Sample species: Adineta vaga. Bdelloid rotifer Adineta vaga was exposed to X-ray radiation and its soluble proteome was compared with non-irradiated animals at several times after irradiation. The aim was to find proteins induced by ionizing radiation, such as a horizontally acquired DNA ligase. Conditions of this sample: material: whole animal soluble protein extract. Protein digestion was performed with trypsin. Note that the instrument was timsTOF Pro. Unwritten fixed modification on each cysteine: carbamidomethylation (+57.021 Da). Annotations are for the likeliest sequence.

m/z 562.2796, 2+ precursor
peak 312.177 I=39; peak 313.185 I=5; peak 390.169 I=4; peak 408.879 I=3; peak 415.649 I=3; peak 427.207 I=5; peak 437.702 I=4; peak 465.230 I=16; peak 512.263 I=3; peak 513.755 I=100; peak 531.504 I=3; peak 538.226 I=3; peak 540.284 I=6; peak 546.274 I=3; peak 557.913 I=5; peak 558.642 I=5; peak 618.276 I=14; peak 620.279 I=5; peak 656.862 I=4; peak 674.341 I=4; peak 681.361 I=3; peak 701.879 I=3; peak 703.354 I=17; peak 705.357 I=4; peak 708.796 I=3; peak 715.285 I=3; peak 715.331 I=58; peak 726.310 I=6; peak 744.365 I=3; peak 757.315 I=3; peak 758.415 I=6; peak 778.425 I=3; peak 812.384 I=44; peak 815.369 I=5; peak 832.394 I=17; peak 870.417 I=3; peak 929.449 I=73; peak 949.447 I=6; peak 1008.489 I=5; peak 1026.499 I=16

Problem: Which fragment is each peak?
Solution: 312.177 is y2 | 427.207 is y3 | 540.284 is y4 | 703.354 is y5 | 832.394 is y6 | 929.449 is y7 | 465.230 is y7^2+ | 1026.499 is y8 | 513.755 is y8^2+ | 812.384 is b7 | 949.447 is b8 | 815.369 is y6-NH3 | 1008.489 is y8-H2O | 390.169 is internal-PEY | 618.276 is internal-PEYID | 715.331 is internal-PPEYID

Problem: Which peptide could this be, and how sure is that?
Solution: PPPEYIDHR - 99%